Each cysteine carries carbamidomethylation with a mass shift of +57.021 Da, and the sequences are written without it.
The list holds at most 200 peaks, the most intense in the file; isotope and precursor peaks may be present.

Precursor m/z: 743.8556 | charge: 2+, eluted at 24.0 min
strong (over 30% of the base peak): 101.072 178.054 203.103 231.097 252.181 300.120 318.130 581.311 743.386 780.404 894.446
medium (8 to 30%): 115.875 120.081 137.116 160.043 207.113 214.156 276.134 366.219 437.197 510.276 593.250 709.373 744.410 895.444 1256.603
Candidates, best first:
- TESFQNAQAGSNPK(+8.01), almost certain, 99%
Modifications: a heavy SILAC label on K14 | Chemical formula: C55[13C]6H95N17[15N]2O24 | Monoisotopic mass: 1485.6939 Da | Mass error: +1.8 ppm | Share of listed intensity explained: 79% | Neutral mass: 1485.697 Da
Assignments:
231.097  b2
203.103  a2
252.181  y2
894.446  y9
300.120  b3-H2O
581.311  y6
780.404  y8
318.130  b3
101.072  imm(Q)
510.276  y5
895.444  y9+i
709.373  y7
1256.603  y12
120.081  imm(F)
137.116  y1-H2O
366.219  y3
593.250  b5
276.134  internal FQ

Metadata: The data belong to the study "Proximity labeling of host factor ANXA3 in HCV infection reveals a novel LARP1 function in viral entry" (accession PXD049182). Experimental condition: organism: Homo sapiens; hepatitis C virus; strain: Huh7.5; material: cell lysate streptavidin pull-down; extract: biotinylated proteins, streptavidin enrichment, in-gel trypsin digest. The protease used was trypsin. The instrument was Q Exactive, and the fragmentation method was HCD.